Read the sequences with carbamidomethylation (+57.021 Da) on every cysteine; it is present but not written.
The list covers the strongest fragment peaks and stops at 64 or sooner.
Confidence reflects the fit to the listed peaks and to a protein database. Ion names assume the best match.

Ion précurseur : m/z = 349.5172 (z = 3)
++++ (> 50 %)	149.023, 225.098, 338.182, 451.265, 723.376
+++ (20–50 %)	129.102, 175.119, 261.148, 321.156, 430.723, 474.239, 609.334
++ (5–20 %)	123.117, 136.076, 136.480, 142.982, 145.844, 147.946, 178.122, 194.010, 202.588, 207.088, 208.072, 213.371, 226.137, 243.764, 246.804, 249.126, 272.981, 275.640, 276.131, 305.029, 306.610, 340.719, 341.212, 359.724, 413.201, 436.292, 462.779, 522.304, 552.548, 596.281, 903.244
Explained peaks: 175.12 [y1 +R], 338.18 [y2 +Y], 451.27 [y3 +I], 226.14 [y3²⁺], 522.30 [y4 +A], 609.33 [y5 +S], 723.38 [y6 +N], 430.72 [y7²⁺ +H], 474.24 [y8²⁺ +S], 596.28 [b6], 321.16 [y2-NH3], 207.09 [internal SH-H2O], 225.10 [internal SH], 136.08 [Y immonium]
Putative peptide: VSHNSAIYR
P(correct): 0.99
PTMs: none
Elemental formula: C45H71N15O14
Error: -0.7 ppm
Matched intensity: 59%
Species: Candida albicans
Observed mass: 1045.530 Da

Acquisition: The sample originates from Candida albicans. Proteomic identification of proteins carried by extracellular vesicles isolated from 48-h biofilms of Candida albicans, used to study the vesicles' roles in caspofungin tolerance, biofilm detachment and proteolytic activity. The deposited run covers vesicles from strain SC5314. Sample conditions: strain: SC5314; material: biofilm-derived extracellular vesicles; medium: RPMI 1640 with HEPES; time: 48 h biofilm growth. For digestion, trypsin was used. Acquisition was done on Q Exactive HF.